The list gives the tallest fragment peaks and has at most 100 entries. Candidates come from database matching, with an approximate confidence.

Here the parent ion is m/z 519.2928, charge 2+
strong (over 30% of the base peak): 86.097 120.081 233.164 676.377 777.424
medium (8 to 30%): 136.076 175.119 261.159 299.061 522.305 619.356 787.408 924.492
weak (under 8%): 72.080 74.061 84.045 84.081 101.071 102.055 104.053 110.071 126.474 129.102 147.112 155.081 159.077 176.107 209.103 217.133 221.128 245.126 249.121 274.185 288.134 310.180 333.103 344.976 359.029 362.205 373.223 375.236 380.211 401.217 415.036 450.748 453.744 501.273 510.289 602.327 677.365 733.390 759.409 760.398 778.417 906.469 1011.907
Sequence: LFTGPFTVR
P(correct): 99%
Alternatives: nothing close
Modifications: none
Chemical formula: C50H76N12O12
Error: +0.5 ppm
Backbone bonds with an ion: 8 of 8
Source protein: Transcription initiation factor TFIID subunit 2 (SMACR_04947, A0A8S9A561)
Position in protein: 662-670
Protein's organism: Sordaria macrospora
Precursor neutral mass: 1036.571 Da
Stretches of unproven order: none
Fragment annotation: 72.080: imm V, 74.061: imm T, 86.097: imm L/I, 120.081: imm F, 155.081: int GP, 159.077: int TG, 175.119: y1, 217.133: int PF-CO, 221.128: int FT-CO, 233.164: a2, 245.126: int PF, 249.121: int FT, 261.159: b2, 274.185: y2, 310.180: y5++, 362.205: b3, 375.236: y3, 380.211: y7-H2O++, 401.217: b4-H2O, 453.744: y8-H2O++, 510.289: precursor-H2O++, 522.305: y4, 602.327: y5-NH3, 619.356: y5, 676.377: y6, 759.409: y7-H2O, 760.398: y7-NH3, 777.424: y7, 924.492: y8

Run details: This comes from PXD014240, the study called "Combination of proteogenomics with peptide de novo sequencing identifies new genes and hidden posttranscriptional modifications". The sample comes from Sordaria macrospora. Conditions of this sample: strain: R19027 (wild type); genotype: wild type; genome: PRJNA391581; material: mycelium; time: 7 days; medium: BMM liquid medium; method: trypsin digestion, pH 8. The peptides result from digestion with trypsin.